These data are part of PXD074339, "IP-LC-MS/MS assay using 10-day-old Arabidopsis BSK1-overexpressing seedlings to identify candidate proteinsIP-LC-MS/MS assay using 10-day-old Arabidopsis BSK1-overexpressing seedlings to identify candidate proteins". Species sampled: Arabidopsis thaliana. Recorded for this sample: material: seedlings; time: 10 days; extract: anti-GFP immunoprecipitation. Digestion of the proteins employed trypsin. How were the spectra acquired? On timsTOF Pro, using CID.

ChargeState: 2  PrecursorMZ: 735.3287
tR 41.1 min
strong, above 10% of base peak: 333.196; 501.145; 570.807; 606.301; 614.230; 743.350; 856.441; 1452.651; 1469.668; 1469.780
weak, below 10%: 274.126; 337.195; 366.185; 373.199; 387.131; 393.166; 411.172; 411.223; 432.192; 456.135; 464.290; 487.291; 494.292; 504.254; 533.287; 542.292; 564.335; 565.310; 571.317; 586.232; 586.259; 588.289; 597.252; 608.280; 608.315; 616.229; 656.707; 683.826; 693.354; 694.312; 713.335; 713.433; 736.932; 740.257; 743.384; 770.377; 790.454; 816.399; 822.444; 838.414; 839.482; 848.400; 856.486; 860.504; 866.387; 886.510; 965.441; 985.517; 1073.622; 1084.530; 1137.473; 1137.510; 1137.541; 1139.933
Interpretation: C[Pyro-carbamidomethyl]ADGNILHTGDWK
Posterior probability: 30%
Annotation: [(333.196, "y2+"), (501.145, "b5+"), (533.287, "y9-H2O++"), (542.292, "y9++"), (586.232, "a6+"), (588.289, "y5-H2O+"), (606.301, "y5+"), (614.230, "b6+"), (743.350, "y6+"), (856.441, "y7+"), (1137.473, "b11+"), (1469.668, "precursor+")]